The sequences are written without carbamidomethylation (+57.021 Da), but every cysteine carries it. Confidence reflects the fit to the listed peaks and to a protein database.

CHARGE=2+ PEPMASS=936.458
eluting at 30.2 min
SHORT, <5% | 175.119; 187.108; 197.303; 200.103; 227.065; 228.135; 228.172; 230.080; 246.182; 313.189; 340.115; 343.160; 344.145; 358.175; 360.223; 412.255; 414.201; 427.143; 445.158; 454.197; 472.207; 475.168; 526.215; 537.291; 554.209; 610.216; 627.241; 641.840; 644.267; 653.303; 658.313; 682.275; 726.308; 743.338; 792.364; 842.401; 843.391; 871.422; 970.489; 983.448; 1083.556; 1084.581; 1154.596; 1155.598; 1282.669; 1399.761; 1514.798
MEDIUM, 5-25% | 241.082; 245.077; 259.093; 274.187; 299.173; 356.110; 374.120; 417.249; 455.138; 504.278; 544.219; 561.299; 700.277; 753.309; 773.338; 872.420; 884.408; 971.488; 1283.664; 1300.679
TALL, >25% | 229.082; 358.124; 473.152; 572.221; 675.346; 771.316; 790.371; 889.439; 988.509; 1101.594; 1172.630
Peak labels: 246.18 = y2 | 360.22 = y3 | 417.25 = y4 | 504.28 = y5 | 561.30 = y6 | 675.35 = y7 | 790.37 = y8 | 889.44 = y9 | 988.51 = y10 | 1101.59 = y11 | 1172.63 = y12 | 1300.68 = y13 | 1399.76 = y14 | 1514.80 = y15 | 229.08 = b2 | 358.12 = b3 | 473.15 = b4 | 572.22 = b5 | 700.28 = b6 | 771.32 = b7 | 884.41 = b8 | 228.17 = y2-H2O | 658.31 = y7-NH3 | 773.34 = y8-NH3 | 871.42 = y9-H2O | 872.42 = y9-NH3 | 970.49 = y10-H2O | 971.49 = y10-NH3 | 1084.58 = y11-NH3 | 1155.60 = y12-NH3 | 1282.67 = y13-H2O | 1283.66 = y13-NH3 | 641.84 = y13-H2O++ | 340.12 = b3-H2O | 455.14 = b4-H2O | 554.21 = b5-H2O | 682.28 = b6-H2O | 753.31 = b7-H2O | 445.16 = a4 | 200.10 = internal QA | 227.07 = internal ED-H2O | 228.14 = internal VQ | 241.08 = internal EE-H2O | 245.08 = internal ED | 259.09 = internal EE | 299.17 = internal VQA | 313.19 = internal QAL | 343.16 = internal DVQ | 344.15 = internal EDV | 356.11 = internal EED-H2O | 358.18 = internal SGNV | 374.12 = internal EED | 412.26 = internal VQAL | 414.20 = internal DVQA | 472.21 = internal EDVQ
Suggested sequence: [Acetyl]-GEEDVQALVVDNGSGNVK (99%)
PTMs: acetylation on the N-terminus; Calculated mass: 1870.8909 Da; Explained intensity: 91%; Bonds covered: 15 of 17; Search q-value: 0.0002; Measured neutral mass: 1870.901 Da; Residues the ladder does not order: G1-E2, V17-K18

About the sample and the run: Recorded for this sample: organism: Plasmodium falciparum; strain: NF54; extract: streptavidin pull-down of biotinylated proteins; method: nanoLC-MS/MS Orbitrap Exploris 480 DDA positive mode. The digesting enzyme was trypsin. Fragmentation mode: HCD.